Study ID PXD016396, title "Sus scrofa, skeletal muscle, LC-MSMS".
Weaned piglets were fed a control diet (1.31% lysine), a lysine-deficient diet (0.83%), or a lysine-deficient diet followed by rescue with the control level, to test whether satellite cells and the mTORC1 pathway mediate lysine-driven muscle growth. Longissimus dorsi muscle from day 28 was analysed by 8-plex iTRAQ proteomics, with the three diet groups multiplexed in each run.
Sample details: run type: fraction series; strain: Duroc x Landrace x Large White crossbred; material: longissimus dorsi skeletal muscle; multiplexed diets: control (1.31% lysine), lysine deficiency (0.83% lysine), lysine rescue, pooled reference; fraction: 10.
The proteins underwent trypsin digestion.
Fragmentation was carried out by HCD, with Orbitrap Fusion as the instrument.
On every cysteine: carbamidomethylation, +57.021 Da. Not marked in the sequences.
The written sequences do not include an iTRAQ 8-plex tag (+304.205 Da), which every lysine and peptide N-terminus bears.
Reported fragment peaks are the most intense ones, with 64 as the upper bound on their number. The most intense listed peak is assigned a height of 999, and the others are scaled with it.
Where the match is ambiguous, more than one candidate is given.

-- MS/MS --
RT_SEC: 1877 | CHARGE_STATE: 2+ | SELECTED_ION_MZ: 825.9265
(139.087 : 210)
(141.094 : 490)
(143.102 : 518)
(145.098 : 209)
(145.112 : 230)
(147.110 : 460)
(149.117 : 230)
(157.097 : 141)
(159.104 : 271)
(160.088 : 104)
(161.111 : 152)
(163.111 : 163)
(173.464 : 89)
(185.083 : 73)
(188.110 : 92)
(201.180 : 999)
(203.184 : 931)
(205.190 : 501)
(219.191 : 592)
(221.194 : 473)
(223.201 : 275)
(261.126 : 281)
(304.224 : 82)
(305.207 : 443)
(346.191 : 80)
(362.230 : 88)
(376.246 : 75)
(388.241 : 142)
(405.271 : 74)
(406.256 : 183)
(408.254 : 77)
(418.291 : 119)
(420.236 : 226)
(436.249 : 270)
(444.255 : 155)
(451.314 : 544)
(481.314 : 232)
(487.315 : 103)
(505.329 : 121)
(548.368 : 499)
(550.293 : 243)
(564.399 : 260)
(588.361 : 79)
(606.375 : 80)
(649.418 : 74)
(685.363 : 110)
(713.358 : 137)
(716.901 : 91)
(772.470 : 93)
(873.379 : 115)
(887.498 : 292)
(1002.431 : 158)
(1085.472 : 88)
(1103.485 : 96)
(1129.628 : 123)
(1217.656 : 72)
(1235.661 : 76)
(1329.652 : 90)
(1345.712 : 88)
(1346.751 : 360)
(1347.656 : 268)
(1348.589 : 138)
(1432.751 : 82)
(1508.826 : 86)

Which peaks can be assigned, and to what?
451.314 y1+ +K
548.368 y2+ +P
649.418 y3+ +T
436.249 b1+ +M
550.293 b2+ +N
713.358 b3+ +Y
873.379 b4+ +C
1002.431 b5+ +E
1103.485 b6+ +T
1085.472 b6-H2O+
408.254 a1+
685.363 a3+

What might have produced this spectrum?
MNYCETPK
Certainty: 99%

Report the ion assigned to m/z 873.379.
m/z 873.379 is b4+: the first 4 residues (MNYC), charge 1+.

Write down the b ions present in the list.
b1, b2, b3, b4, b5 and b6.

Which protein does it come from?
Nebulin isoform 3 (A0A481BBQ7), residues 642 to 649; number of other genes with the same peptide: 20.

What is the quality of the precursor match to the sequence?
Calculated m/z: 825.9256; error: +1.1 ppm.